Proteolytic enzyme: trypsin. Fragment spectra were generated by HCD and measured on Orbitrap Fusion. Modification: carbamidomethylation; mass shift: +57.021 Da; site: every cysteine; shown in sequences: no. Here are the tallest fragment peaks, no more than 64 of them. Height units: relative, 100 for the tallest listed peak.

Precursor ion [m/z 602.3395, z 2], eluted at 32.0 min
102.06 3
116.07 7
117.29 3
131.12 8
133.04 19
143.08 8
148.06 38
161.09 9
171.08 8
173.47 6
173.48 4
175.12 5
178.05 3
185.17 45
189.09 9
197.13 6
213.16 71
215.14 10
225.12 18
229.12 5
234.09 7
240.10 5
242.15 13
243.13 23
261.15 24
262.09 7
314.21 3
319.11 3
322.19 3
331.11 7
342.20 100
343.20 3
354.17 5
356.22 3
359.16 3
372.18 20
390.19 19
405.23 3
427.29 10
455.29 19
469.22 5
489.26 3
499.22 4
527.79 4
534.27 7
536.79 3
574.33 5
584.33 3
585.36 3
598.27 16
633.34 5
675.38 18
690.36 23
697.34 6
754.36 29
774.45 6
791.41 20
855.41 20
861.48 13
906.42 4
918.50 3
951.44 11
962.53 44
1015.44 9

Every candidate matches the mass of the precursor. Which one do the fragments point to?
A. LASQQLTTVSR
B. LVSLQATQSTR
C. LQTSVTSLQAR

Select C (LQTSVTSLQAR). Matched b and y ions: 1 for A, 3 for B and 8 for C.

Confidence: 0.99
Matched peaks: 175.12 [y1], 225.12 [b2-NH3], 242.15 [b2], 343.20 [b3], 536.79 [y10-H2O(2+)], 574.33 [y5], 675.38 [y6], 774.45 [y7], 861.48 [y8], 962.53 [y9]
Looks chimeric with: STCTGVEM(ox)FR/2 at m/z 602.26, with 189.09 [b2], 322.19 [y2], 469.22 [y3], 598.27 [y4], 697.34 [y5], 754.36 [y6], 855.41 [y7], 1015.44 [y8]